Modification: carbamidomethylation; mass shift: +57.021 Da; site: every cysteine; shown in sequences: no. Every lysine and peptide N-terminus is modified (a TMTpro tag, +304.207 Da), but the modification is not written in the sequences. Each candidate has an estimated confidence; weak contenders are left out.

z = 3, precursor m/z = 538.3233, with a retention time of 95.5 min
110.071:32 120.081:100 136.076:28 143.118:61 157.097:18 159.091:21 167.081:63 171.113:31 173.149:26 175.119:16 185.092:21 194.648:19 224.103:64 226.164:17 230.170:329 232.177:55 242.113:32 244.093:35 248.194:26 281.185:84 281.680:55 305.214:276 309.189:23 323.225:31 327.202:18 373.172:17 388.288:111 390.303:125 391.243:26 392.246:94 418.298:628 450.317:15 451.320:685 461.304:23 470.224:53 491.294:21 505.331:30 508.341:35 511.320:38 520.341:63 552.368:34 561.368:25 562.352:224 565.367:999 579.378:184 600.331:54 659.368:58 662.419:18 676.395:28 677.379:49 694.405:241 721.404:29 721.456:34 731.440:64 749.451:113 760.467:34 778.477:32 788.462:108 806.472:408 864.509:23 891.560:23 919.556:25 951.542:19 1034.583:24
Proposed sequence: LFPSGLDQK - 99%
Modifications: only the fixed ones
Molecular formula: C62[13C]14H123N13[15N]4O20
Monoisotopic mass: 1611.9481 Da
Error: -0.0 ppm
Bond coverage: 8 of 8
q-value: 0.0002
Protein: Calreticulin (Calr, P14211)
Location: 112-120
Taxon: Mus musculus
What each peak is:
110.071:32[?] 120.081:100[imm. F] 136.076:28[?] 143.118:61[internal GL-CO] 157.097:18[internal PS-CO] 159.091:21[?] 167.081:63[internal PS-H2O] 171.113:31[internal GL] 173.149:26[?] 175.119:16[?] 185.092:21[internal PS] 194.648:19[?] 224.103:64[internal PSG-H2O] 226.164:17[y1 2+] 230.170:329[?] 232.177:55[?] 242.113:32[internal PSG] 244.093:35[internal DQ] 248.194:26[?] 281.185:84[?] 281.680:55[y2-NH3 2+] 305.214:276[intact tag] 309.189:23[?] 323.225:31[?] 327.202:18[?] 373.172:17[internal SGLD] 388.288:111[?] 390.303:125[a1] 391.243:26[?] 392.246:94[?] 418.298:628[b1] 450.317:15[?] 451.320:685[y1] 461.304:23[?] 470.224:53[internal PSGLD] 491.294:21[?] 505.331:30[?] 508.341:35[?] 511.320:38[?] 520.341:63[?] 552.368:34[?] 561.368:25[y2-H2O] 562.352:224[y2-NH3] 565.367:999[b2] 579.378:184[y2] 600.331:54[?] 659.368:58[?] 662.419:18[b3] 676.395:28[y3-H2O] 677.379:49[y3-NH3] 694.405:241[y3] 721.404:29[?] 721.456:34[a4] 731.440:64[b4-H2O] 749.451:113[b4] 760.467:34[?] 778.477:32[a5] 788.462:108[b5-H2O] 806.472:408[b5] 864.509:23[y5] 891.560:23[a6] 919.556:25[b6] 951.542:19[y6] 1034.583:24[b7]

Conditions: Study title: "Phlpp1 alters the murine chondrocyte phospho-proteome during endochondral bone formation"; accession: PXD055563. The biological material was derived from Mus musculus. Conditions of this sample: material: chondrocytes; extract: total protein (unenriched); fraction: 06. enzyme=trypsin. Spectrometer: Orbitrap Fusion Lumos.